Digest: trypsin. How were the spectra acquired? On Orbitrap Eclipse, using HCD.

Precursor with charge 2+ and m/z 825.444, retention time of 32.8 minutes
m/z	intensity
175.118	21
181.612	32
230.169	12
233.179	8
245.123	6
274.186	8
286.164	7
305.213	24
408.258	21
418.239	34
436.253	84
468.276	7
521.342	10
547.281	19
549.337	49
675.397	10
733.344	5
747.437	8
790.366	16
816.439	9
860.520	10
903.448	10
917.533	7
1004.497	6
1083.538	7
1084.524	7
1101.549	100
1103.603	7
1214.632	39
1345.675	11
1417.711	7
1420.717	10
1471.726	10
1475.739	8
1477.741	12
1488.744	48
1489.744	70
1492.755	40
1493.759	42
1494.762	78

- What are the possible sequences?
  [TMTpro]-MLPTLGGEEGVSR
Chance of being right: 0.99
Competing matches: none

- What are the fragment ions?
  175.12 (y1), 418.24 (y4), 547.28 (y5), 733.34 (y7), 790.37 (y8), 903.45 (y9), 1004.50 (y10), 1101.55 (y11), 1214.63 (y12), 436.25 (b1), 549.34 (b2), 747.44 (b4), 860.52 (b5), 917.53 (b6), 1103.60 (b8), 245.12 (y2-NH3), 1083.54 (y11-H2O), 1084.52 (y11-NH3), 408.26 (a1), 521.34 (a2), 816.44 (parent-H2O 2+), 305.21 (cleaved tag)

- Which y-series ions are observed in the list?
  y1, y4, y5, y7, y8, y9, y10, y11 and y12.

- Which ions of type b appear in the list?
  b1, b2, b4, b5, b6 and b8.